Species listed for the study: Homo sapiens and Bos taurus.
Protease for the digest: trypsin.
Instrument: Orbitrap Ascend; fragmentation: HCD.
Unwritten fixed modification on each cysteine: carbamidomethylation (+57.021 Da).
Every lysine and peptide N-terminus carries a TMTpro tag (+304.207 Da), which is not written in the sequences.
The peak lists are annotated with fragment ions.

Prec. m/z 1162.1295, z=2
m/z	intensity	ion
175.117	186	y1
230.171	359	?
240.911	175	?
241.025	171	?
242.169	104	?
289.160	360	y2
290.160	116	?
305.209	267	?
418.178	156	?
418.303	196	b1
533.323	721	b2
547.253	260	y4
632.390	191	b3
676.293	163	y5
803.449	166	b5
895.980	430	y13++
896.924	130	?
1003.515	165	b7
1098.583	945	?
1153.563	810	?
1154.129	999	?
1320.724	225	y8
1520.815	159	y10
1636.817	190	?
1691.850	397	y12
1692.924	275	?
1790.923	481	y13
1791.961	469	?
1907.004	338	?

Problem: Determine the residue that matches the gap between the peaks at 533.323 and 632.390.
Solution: Spacing 99.067 -> valine (V), residue mass 99.068.

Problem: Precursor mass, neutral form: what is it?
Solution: Using (m/z − 1.00728) × 2, the mass is 2322.244 Da.

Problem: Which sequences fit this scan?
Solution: LDVGNAEVKLEEENR
Posterior probability: 99%

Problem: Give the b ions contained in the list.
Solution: b1, b2, b3, b5 and b7.

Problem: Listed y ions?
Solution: y1, y2, y4, y5, y8, y10, y12 and y13.

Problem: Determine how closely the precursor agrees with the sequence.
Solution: The calculated m/z is 1162.1411, so the error is -10.0 ppm.